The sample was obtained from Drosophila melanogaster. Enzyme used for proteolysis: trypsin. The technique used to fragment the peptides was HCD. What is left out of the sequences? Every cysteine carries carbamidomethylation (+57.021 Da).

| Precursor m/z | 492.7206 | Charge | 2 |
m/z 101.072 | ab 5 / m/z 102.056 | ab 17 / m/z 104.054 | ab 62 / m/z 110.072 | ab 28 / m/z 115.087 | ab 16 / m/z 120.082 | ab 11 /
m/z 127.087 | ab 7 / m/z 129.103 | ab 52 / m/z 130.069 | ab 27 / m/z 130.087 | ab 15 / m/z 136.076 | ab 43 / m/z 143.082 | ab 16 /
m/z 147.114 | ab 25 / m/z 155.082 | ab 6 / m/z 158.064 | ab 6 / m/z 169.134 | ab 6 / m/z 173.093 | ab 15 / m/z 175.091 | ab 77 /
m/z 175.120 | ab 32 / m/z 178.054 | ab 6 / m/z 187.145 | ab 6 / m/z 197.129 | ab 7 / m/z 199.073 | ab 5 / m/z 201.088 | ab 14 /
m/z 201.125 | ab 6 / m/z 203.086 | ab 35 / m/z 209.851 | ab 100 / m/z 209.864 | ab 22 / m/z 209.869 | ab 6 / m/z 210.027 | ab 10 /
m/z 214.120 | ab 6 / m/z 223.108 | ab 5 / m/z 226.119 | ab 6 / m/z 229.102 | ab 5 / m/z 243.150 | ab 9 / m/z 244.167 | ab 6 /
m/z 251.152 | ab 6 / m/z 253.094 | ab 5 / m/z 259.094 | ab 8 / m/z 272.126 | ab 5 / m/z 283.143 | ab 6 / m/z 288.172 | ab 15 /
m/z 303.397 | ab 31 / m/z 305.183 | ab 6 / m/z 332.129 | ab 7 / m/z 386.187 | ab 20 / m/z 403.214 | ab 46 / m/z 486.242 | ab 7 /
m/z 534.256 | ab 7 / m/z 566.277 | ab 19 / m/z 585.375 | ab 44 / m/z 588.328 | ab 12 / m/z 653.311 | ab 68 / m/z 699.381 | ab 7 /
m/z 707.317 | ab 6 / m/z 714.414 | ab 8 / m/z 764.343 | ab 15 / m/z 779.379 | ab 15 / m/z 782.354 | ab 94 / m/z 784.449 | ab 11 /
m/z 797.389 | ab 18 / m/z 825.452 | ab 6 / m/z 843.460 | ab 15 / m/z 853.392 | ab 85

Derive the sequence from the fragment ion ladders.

The precursor ion (m/z 492.7206, charge 2+) has a neutral mass of 983.427 Da.

The y ladder begins at 19.018 (water plus a proton) and is read from the C-terminus:
y1 175.120: +156.102 = R
y3 403.214: +228.094 = perhaps D + L/I, or E + V, or M + P, or N + N (order unknown)
y4 566.277: +163.063 = Y
y5 653.311: +87.034 = S
y6 782.354: +129.043 = E
y7 853.392: +71.038 = A
Subtract the last y ion from the whole peptide (MH+): 131.04 = M

b series, reading in from the N-terminus, initial value a proton (1.007):
b2 203.086: +202.079 = perhaps A + M, or D + S, or T + T (order unknown)
b3 332.129: +129.043 = E

What the steps support is MAESY[228.094 Da]R; they leave the rest open.

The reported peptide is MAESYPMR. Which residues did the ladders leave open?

228.094 Da is PM, whose residues add up to 228.093.
The whole peptide comes to 983.420 Da, against 983.427 measured.

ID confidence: 99%
Fragment ions:
- y1, 175.120
- y3, 403.214
- y4, 566.277
- y5, 653.311
- y6, 782.354
- y7, 853.392
- b2, 203.086
- b3, 332.129
- y3-NH3, 386.187
- y6-H2O, 764.343
- a2, 175.091
- int. AE-CO, 173.093
- int. AE, 201.088
- int. PM, 229.102
- imm. E, 102.056
- imm. M, 104.054
- imm. Y, 136.076